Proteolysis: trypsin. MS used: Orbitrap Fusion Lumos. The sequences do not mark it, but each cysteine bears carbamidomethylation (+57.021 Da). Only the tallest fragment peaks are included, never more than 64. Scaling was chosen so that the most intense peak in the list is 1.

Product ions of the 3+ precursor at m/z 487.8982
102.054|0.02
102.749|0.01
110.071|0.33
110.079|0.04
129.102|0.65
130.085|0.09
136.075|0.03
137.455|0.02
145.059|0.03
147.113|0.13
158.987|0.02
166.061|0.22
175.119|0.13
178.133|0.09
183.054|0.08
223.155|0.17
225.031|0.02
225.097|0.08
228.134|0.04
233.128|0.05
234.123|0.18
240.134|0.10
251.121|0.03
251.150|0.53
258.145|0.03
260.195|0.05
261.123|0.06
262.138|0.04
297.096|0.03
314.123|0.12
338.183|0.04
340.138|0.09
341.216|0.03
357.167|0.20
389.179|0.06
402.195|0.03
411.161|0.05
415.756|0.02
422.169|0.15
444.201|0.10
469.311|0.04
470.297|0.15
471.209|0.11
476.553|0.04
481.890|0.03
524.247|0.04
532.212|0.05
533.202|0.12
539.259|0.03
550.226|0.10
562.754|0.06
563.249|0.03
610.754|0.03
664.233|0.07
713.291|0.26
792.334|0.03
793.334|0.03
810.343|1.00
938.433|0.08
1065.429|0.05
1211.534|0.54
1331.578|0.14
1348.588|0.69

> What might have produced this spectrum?
LHSGEKPYQCDK (0.99)

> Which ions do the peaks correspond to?
| m/z | ion |
|---|---|
| 810.34 | y6 |
| 1348.59 | y11 |
| 129.10 | y1-H2O |
| 1211.53 | y10 |
| 251.15 | b2 |
| 110.07 | immonium H |
| 713.29 | y5 |
| 223.16 | a2 |
| 422.17 | y3 |
| 1331.58 | y11-NH3 |
| 147.11 | y1 |
| 533.20 | y4-NH3 |
| 240.13 | int(EK-H2O) |
| 550.23 | y4 |
| 130.09 | y1-NH3 |
| 225.10 | int(HS) |
| 938.43 | y7 |
| 664.23 | int(PYQCD) |
| 261.12 | int(PY) |
| 389.18 | int(PYQ) |
| 562.75 | y9++ |
| 532.21 | y4-H2O |
| 233.13 | int(PY-CO) |
| 411.16 | int(HSGE) |
| 262.14 | y2 |
| 338.18 | b3 |
| 524.25 | b5 |
| 145.06 | int(SG) |
| 258.15 | int(EK) |
| 792.33 | y6-H2O |
| 481.89 | parent-H2O+++ |
| 136.08 | immonium Y |
| 402.20 | int(SGEK) |
| 102.05 | immonium E |

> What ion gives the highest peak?
m/z 810.343 = y6; the last 6 residues (PYQCDK), charge 1+.

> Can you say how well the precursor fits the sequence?
The calculated value is m/z 487.8979, and the resulting error is +0.7 ppm.

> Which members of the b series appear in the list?
b2, b3 and b5.

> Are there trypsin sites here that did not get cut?
The peptide contains none.